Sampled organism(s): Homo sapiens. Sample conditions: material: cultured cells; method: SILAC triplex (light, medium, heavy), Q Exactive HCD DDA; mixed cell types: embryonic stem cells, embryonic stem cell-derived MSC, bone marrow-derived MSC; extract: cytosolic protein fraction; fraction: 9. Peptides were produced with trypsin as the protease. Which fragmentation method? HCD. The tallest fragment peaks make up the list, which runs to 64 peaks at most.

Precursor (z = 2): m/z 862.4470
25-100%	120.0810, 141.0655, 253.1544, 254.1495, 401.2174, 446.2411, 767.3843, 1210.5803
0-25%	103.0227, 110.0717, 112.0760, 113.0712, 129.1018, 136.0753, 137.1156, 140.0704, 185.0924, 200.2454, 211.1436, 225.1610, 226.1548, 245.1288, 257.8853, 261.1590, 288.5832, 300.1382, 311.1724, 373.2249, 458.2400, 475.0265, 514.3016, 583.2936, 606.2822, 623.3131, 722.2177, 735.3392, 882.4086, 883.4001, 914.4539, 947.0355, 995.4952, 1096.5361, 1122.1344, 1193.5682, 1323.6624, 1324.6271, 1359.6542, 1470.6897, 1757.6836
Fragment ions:
  446.24 y4
  583.29 y5 +H
  767.38 y7 +PS
  882.41 y8 +D
  995.50 y9 +I
  1096.54 y10 +T
  1210.58 y11 +N
  1323.66 y12 +L
  141.07 b1 +(carb)-P
  254.15 b2 +I
  401.22 b3 +F
  514.30 b4 +L
  129.10 y1-H2O
  1193.57 y11-NH3
  113.07 a1
  226.15 a2
  373.22 a3
  185.09 int PS
  261.16 int IF
  300.14 int PMA
  110.07 imm. H
  120.08 imm. F
Ranked matches:
1) (carb)-PIFLNTIDPSHPMAK | 99%
Modifications: carbamylation on the N-terminus
Calculated monoisotopic mass: 1722.8763 Da
Error: +1.8 ppm
Share of listed intensity explained: 75%
Bond coverage: 10 of 14
Protein match: Alanine--tRNA ligase, cytoplasmic (AARS1, P49588)
Location: 51-65